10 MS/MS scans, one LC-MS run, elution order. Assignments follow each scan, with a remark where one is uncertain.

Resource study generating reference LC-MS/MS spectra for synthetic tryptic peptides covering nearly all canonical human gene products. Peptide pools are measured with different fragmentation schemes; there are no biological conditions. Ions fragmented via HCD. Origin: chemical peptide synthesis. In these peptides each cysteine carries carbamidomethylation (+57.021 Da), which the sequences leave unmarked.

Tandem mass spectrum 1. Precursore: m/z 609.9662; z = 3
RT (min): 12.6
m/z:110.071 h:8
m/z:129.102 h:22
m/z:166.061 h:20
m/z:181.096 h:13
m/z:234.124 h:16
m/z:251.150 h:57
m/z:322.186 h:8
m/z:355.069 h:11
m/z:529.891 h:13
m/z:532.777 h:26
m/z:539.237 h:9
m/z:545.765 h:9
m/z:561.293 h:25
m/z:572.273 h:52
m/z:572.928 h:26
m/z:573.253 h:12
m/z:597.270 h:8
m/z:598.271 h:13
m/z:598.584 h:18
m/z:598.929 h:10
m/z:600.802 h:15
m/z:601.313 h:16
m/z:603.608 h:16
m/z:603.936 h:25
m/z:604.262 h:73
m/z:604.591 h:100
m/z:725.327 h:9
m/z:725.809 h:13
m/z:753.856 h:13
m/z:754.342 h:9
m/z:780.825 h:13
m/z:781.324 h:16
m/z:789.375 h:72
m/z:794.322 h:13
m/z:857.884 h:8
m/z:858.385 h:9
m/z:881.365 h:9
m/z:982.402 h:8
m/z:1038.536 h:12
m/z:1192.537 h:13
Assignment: IHAGEKPITCEECRK 0.90
Modifications: only the fixed ones
Backbone bonds with an ion: 6 of 14
Neutral mass: 1826.877 Da
Order not fixed by the main ion series: G4-K6, P7-I8, C10-K15
Fragment ions: 110.071 immonium H, 129.102 y1-H2O, 251.150 b2, 322.186 b3, 539.237 y8-H2O++, 545.765 b10-NH3++, 572.273 y14+++, 753.856 y12++, 754.342 b13-H2O++, 789.375 y13++, 881.365 y6, 982.402 y7, 1192.537 y9

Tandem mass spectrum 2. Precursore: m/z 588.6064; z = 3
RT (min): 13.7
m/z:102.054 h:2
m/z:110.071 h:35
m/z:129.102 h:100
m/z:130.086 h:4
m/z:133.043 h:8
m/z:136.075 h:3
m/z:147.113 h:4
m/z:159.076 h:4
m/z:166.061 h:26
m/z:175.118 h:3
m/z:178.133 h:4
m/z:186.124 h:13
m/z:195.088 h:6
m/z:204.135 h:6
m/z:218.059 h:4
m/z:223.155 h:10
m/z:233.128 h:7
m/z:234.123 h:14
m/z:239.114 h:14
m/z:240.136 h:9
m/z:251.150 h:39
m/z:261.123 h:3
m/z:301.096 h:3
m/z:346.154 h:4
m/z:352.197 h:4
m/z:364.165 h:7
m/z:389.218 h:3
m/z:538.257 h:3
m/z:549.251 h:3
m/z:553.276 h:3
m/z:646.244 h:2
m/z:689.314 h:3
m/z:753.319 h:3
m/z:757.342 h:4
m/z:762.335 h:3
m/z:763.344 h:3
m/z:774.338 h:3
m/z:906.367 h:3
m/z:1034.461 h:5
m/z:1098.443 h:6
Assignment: IHTGARPYECSQCGK 0.90
Modifications: only the fixed ones
Backbone bonds with an ion: 5 of 14
Neutral mass: 1762.797 Da
Order not fixed by the main ion series: I1-H2, G4-Q12
Fragment ions: 102.054 immonium E, 110.071 immonium H, 129.102 y1-H2O, 130.086 y1-NH3, 133.043 immonium C(cam), 136.075 immonium Y, 147.113 y1, 186.124 y2-H2O, 204.135 y2, 223.155 a2, 251.150 b2, 346.154 y3-H2O, 352.197 b3, 364.165 y3

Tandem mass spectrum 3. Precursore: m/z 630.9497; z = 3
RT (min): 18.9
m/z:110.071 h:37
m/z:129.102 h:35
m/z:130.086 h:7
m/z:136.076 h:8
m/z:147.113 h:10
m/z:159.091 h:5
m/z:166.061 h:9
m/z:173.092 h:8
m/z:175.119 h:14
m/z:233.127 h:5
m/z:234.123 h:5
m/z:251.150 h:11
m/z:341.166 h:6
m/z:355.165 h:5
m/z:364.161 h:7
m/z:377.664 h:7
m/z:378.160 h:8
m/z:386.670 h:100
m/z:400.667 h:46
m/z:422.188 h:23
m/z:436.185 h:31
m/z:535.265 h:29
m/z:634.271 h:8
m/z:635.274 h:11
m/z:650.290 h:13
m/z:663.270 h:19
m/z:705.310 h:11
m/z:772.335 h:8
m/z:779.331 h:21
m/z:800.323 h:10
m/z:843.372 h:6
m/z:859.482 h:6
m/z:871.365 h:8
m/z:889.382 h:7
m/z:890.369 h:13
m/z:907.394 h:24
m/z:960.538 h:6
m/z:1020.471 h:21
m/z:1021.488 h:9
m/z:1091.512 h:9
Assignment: MSRQCHALQEDMQTR 0.99
Modifications: only the fixed ones
Backbone bonds with an ion: 8 of 14
Neutral mass: 1889.827 Da
Order not fixed by the main ion series: M1-C5, M12-T14
Fragment ions: 110.071 immonium H, 175.119 y1, 400.667 b6++, 436.185 b7++, 535.265 y4, 635.274 a5, 650.290 y5, 663.270 b5, 772.335 a6, 779.331 y6, 800.323 b6, 843.372 a7, 871.365 b7, 889.382 y7-H2O, 890.369 y7-NH3, 907.394 y7, 1020.471 y8, 1091.512 y9

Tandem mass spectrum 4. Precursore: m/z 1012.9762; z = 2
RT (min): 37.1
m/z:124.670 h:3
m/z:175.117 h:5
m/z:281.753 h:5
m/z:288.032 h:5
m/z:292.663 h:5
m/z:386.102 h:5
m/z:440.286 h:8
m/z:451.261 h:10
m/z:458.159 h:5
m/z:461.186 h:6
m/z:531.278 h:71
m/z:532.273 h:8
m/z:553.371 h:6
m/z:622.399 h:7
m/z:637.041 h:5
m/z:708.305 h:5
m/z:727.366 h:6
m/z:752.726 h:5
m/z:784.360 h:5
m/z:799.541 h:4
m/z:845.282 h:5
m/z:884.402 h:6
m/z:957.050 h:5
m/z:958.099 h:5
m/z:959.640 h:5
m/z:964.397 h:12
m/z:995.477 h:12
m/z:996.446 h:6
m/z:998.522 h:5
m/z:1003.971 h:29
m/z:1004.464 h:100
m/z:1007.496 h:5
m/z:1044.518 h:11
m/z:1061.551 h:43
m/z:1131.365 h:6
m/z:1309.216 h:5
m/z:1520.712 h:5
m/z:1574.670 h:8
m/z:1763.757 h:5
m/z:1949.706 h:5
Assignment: QEWEYLDPNQRDLYR 0.60
Neutral mass: 2023.938 Da
Fragment ions: 175.117 y1, 451.261 y3, 531.278 y8++, 964.397 b7, 1003.971 precursor-H2O++, 1004.464 precursor-NH3++, 1044.518 y8-NH3, 1061.551 y8, 1574.670 b12

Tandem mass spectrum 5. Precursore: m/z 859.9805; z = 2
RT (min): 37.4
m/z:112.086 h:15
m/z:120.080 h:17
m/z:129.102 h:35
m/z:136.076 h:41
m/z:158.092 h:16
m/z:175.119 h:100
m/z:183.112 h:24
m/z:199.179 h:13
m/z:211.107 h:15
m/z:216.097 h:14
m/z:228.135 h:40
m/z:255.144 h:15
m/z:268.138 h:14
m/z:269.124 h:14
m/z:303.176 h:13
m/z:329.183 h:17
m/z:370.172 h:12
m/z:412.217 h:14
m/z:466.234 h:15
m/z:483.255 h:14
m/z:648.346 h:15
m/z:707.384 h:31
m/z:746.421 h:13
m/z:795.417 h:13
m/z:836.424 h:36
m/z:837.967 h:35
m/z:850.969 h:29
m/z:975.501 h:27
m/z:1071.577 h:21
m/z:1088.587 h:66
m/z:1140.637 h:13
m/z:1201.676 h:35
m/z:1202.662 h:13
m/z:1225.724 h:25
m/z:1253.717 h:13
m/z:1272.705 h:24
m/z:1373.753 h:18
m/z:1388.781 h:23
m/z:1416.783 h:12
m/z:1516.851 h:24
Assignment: LNTTAILREGALYQR 0.99
Modifications: none
Backbone bonds with an ion: 8 of 14
Neutral mass: 1717.946 Da
Order not fixed by the main ion series: L1-N2, T4-R8, G10-A11
Fragment ions: 112.086 immonium R-NH3, 136.076 immonium Y, 158.092 y1-NH3, 175.119 y1, 211.107 b2-NH3, 216.097 int. NT, 228.135 b2, 303.176 y2, 329.183 b3, 412.217 b4-H2O, 466.234 y3, 483.255 b5-H2O, 707.384 y6, 746.421 y13++, 836.424 y7, 850.969 precursor-H2O++, 975.501 y8-NH3, 1088.587 y9-NH3, 1140.637 b11, 1201.676 y10-NH3, 1225.724 a12, 1253.717 b12, 1272.705 y11-NH3, 1373.753 y12-NH3, 1388.781 a13, 1416.783 b13

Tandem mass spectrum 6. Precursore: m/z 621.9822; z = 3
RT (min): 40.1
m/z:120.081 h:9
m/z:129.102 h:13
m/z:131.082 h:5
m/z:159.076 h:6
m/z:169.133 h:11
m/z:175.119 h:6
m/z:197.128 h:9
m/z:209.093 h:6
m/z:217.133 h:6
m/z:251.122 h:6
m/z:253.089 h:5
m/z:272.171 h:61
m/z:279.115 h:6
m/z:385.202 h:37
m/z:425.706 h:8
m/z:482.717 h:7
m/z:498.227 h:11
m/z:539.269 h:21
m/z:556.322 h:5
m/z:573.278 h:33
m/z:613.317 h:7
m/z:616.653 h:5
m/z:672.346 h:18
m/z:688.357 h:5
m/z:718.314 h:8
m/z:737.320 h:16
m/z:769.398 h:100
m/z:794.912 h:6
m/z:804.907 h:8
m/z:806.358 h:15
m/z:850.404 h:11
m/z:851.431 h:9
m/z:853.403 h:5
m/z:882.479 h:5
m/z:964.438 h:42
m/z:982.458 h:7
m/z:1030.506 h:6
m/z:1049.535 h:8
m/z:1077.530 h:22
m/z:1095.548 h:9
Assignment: EPEERNLNLPVWDPR 0.90
Modifications: none
Backbone bonds with an ion: 6 of 14
Neutral mass: 1862.925 Da
Order not fixed by the main ion series: E1-N8, W12-D13
Fragment ions: 169.133 int. PV-CO, 175.119 y1, 197.128 int. PV, 209.093 b2-H2O, 272.171 y2, 385.202 y6++, 425.706 b7-H2O++, 539.269 b9-H2O++, 573.278 y4, 672.346 y5, 737.320 b6-H2O, 769.398 y6, 850.404 b7-H2O, 882.479 y7, 964.438 b8-H2O, 982.458 b8, 1077.530 b9-H2O, 1095.548 b9

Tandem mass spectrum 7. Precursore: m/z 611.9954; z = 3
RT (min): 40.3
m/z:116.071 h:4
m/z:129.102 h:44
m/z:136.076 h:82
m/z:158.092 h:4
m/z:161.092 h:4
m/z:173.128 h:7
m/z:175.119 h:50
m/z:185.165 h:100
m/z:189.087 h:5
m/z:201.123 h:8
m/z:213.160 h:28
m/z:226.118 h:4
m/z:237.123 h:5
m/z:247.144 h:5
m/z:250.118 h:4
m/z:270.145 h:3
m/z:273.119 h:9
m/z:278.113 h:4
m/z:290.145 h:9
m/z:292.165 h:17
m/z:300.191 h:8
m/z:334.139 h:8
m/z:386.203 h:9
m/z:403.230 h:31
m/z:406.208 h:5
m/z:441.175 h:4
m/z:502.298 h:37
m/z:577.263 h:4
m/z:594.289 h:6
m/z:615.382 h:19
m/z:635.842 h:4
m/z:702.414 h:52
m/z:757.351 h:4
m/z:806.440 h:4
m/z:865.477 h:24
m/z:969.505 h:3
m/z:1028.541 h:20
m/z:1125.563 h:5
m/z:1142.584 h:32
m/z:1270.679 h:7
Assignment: LVSTYKNYYSLVLDR 0.99
Modifications: none
Backbone bonds with an ion: 12 of 14
Neutral mass: 1832.964 Da
Order not fixed by the main ion series: L1-V2, T4-Y5
Fragment ions: 136.076 immonium Y, 158.092 y1-NH3, 161.092 int. ST-CO, 173.128 int. SL-CO, 175.119 y1, 185.165 a2, 189.087 int. ST, 201.123 int. SL, 213.160 b2, 250.118 int. NY-CO, 273.119 y2-NH3, 278.113 int. NY, 290.145 y2, 292.165 int. YK, 300.191 b3, 386.203 y3-NH3, 403.230 y3, 406.208 int. YKN, 441.175 int. NYY, 502.298 y4, 615.382 y5, 635.842 y10++, 702.414 y6, 806.440 b7, 865.477 y7, 969.505 b8, 1028.541 y8, 1125.563 y9-NH3, 1142.584 y9, 1270.679 y10

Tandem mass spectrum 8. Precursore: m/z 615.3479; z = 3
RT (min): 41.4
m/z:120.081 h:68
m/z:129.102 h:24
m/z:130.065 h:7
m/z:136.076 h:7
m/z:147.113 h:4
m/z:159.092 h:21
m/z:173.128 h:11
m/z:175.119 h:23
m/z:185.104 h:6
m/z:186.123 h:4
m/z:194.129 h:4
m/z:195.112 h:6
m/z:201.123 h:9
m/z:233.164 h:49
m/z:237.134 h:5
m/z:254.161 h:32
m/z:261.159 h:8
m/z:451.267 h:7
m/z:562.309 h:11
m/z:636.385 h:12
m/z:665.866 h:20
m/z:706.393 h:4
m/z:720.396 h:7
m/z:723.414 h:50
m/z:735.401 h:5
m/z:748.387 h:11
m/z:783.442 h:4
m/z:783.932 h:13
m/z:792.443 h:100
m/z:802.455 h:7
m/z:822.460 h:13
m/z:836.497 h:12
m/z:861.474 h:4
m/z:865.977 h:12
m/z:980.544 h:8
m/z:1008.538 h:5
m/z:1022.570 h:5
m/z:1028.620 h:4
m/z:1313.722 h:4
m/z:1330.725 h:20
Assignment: LFPRPPNWLSGKYLR 0.99
Modifications: none
Backbone bonds with an ion: 9 of 14
Neutral mass: 1843.022 Da
Order not fixed by the main ion series: P3-R4, P5-N7, G11-K12, Y13-L14
Fragment ions: 120.081 immonium F, 136.076 immonium Y, 159.092 immonium W, 173.128 int. LS-CO, 175.119 y1, 186.123 int. GK, 195.112 int. PP, 201.123 int. LS, 233.164 a2, 254.161 int. PR, 261.159 b2, 451.267 y3, 562.309 int. PRPPN, 636.385 y5, 665.866 y11++, 706.393 y6-NH3, 723.414 y6, 735.401 y12-NH3++, 748.387 int. PRPPNW, 783.442 y13-H2O++, 783.932 y13-NH3++, 792.443 y13++, 822.460 b7, 836.497 y7, 865.977 y14++, 980.544 a8, 1008.538 b8, 1022.570 y8, 1330.725 y11

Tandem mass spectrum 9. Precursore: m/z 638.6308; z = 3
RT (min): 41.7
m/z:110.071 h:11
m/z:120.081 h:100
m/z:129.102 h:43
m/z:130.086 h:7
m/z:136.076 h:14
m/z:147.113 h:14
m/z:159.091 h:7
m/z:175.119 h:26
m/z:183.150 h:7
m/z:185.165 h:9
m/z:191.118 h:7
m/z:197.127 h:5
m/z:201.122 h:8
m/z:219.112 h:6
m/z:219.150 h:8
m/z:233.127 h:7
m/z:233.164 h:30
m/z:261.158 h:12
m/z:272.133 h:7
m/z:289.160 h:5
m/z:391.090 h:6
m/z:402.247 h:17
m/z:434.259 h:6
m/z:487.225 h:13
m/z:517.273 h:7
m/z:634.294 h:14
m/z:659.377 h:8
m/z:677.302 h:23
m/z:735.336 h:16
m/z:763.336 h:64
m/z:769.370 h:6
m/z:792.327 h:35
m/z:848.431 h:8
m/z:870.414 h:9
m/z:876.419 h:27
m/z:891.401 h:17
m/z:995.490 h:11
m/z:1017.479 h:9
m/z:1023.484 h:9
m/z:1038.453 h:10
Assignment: RNSEFEIFVDCDINR 0.99
Modifications: only the fixed ones
Backbone bonds with an ion: 11 of 14
Neutral mass: 1912.871 Da
Order not fixed by the main ion series: R1-E4
Fragment ions: 120.081 immonium F, 175.119 y1, 233.164 int. IF-CO, 261.158 int. IF, 272.133 y2-NH3, 289.160 y2, 391.090 int. DCD, 402.247 y3, 487.225 b4, 517.273 y4, 634.294 b5, 677.302 y5, 735.336 a6, 763.336 b6, 792.327 y6, 876.419 b7, 891.401 y7, 995.490 a8, 1023.484 b8, 1038.453 y8

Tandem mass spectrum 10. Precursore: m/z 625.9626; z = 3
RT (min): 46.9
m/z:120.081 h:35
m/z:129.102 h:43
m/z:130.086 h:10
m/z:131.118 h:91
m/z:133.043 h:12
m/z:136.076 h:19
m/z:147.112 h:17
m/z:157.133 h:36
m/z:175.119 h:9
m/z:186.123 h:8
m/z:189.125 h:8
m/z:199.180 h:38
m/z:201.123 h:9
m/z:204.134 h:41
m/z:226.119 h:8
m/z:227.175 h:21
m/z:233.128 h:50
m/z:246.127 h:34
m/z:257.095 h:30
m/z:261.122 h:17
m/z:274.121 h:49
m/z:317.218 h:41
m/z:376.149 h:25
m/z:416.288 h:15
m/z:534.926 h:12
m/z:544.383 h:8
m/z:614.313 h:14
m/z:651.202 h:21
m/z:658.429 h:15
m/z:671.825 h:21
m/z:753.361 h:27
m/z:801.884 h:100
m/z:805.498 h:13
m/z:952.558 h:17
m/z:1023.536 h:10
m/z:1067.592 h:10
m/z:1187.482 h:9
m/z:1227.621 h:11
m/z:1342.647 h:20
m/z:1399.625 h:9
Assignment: LCPYDCDFFNKVLGK 0.99
Modifications: only the fixed ones
Backbone bonds with an ion: 13 of 14
Neutral mass: 1874.866 Da
Order not fixed by the main ion series: L1-C2
Fragment ions: 120.081 immonium F, 129.102 y1-H2O, 130.086 y1-NH3, 133.043 immonium C(cam), 136.076 immonium Y, 147.112 y1, 186.123 y2-H2O, 204.134 y2, 233.128 int. PY-CO, 246.127 a2, 261.122 int. PY, 274.121 b2, 317.218 y3, 376.149 int. PYD, 416.288 y4, 534.926 y13+++, 544.383 y5, 614.313 y10++, 658.429 y6, 671.825 y11++, 753.361 y12++, 801.884 y13++, 805.498 y7, 952.558 y8, 1067.592 y9, 1227.621 y10, 1342.647 y11